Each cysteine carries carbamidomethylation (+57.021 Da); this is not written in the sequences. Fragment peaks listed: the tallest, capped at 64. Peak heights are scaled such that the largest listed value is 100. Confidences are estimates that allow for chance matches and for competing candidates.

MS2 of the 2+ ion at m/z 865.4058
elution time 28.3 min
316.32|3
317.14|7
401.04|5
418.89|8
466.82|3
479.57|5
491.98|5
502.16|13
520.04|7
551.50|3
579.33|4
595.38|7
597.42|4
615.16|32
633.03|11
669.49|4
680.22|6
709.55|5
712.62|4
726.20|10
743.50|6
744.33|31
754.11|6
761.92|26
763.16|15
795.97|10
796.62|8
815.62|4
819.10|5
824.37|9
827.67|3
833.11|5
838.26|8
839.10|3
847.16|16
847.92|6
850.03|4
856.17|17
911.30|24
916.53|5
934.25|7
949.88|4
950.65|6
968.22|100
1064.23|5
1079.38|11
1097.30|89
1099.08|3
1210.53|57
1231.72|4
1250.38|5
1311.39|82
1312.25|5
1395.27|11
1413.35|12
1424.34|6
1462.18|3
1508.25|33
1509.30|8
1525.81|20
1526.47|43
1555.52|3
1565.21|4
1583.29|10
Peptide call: GM[Oxidation]TLTLEGDSNDYIGK (secure)
Modifications: oxidation on M2 | Chemical formula: C72H116N18O29S | Mass error: +5.4 ppm | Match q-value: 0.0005 | From protein: Glutamate synthase (NADH) large subunit (C8U37_10539, A0A2T5IMV9) | Location: 1314-1329 | Taxon: Trichococcus patagoniensis | Precursor neutral mass: 1728.797 Da | Order not fixed by the main ion series: G1-M2, S10-D12
Peak identities:
316.32|3 ?
317.14|7 y3
401.04|5 b4-18
418.89|8 b4
466.82|3 ?
479.57|5 ?
491.98|5 a5
502.16|13 b5-18
520.04|7 b5
551.50|3 ?
579.33|4 ?
595.38|7 ?
597.42|4 ?
615.16|32 b6-18
633.03|11 b6
669.49|4 ?
680.22|6 ?
709.55|5 ?
712.62|4 y13(2+)
726.20|10 ?
743.50|6 ?
744.33|31 b7-18
754.11|6 ?
761.92|26 b7
763.16|15 ?
795.97|10 y7
796.62|8 ?
815.62|4 ?
819.10|5 b8
824.37|9 ?
827.67|3 ?
833.11|5 ?
838.26|8 ?
839.10|3 ?
847.16|16 ?
847.92|6 ?
850.03|4 ?
856.17|17 precursor-18(2+)
911.30|24 y8
916.53|5 ?
934.25|7 b9
949.88|4 ?
950.65|6 ?
968.22|100 y9
1064.23|5 ?
1079.38|11 y10-18
1097.30|89 y10
1099.08|3 ?
1210.53|57 y11
1231.72|4 ?
1250.38|5 b12
1311.39|82 y12
1312.25|5 y12 13C
1395.27|11 b13-18
1413.35|12 b13
1424.34|6 ?
1462.18|3 ?
1508.25|33 ?
1509.30|8 ?
1525.81|20 y14
1526.47|43 b14
1555.52|3 a15
1565.21|4 ?
1583.29|10 b15

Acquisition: The sample material stems from Trichococcus patagoniensis. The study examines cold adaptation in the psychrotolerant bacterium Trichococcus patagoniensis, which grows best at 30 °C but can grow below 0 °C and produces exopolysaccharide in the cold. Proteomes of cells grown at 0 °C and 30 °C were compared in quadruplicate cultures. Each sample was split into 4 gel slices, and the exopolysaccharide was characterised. Recorded for this sample: strain: DSM 18806T; material: cells; treatment: growth at 30 °C; extract: French press lysate, in-gel tryptic digest; fraction: gel slice d. Proteins were proteolysed with trypsin. MS2 spectra: CID, acquired on LTQ Orbitrap. Fragment masses are of low resolution, good to about 0.5 m/z.